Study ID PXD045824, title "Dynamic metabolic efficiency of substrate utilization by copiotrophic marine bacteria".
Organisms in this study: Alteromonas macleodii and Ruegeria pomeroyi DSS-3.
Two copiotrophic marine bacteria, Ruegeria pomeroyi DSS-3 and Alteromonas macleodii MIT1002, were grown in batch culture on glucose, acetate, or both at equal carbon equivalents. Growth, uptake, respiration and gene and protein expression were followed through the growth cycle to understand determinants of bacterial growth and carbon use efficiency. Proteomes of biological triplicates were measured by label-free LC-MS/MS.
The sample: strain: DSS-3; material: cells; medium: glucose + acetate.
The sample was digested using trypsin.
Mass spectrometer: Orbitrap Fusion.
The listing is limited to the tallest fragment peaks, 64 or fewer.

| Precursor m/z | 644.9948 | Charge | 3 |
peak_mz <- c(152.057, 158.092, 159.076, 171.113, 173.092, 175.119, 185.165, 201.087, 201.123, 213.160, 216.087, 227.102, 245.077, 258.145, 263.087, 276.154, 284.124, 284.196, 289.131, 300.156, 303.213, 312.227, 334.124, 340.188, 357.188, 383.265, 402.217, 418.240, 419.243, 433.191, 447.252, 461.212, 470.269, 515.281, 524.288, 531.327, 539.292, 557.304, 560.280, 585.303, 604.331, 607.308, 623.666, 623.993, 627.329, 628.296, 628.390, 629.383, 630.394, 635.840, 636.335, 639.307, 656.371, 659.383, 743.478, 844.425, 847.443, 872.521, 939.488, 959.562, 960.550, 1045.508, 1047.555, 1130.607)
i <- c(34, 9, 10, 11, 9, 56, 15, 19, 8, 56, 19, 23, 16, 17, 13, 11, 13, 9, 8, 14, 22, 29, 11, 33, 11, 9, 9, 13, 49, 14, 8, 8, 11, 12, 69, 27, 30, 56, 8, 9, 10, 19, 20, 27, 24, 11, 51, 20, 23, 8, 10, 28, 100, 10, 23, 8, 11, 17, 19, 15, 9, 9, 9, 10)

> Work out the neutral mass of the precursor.
1931.963 Da, which is the difference m/z − 1.00728 multiplied by 3.

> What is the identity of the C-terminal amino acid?
Lysine (K).

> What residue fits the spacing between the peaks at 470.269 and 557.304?
The gap comes to 87.035. The residue that fits is serine (S), residue mass 87.032.

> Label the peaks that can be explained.
258.145 = y2-H2O; 276.154 = y2; 284.124 = int PAD; 357.188 = b3; 470.269 = b4; 539.292 = b5-H2O; 557.304 = b5; 604.331 = y5; 607.308 = y11-CH4SO++; 623.666 = prec-CH4SO+++; 639.307 = y11++; 656.371 = b6; 847.443 = y7; 939.488 = b9; 1045.508 = y9-CH4SO

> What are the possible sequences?
RAEISVPADM(+15.99)DKTQVEK [99%]
Looks chimeric with: GTGNSELVLDRK, 2+, precursor 644.85. Ions: 159.076 = b2; 303.213 = y2; 418.240 = y3; 531.327 = y4; 630.394 = y5; 743.478 = y6; 872.521 = y7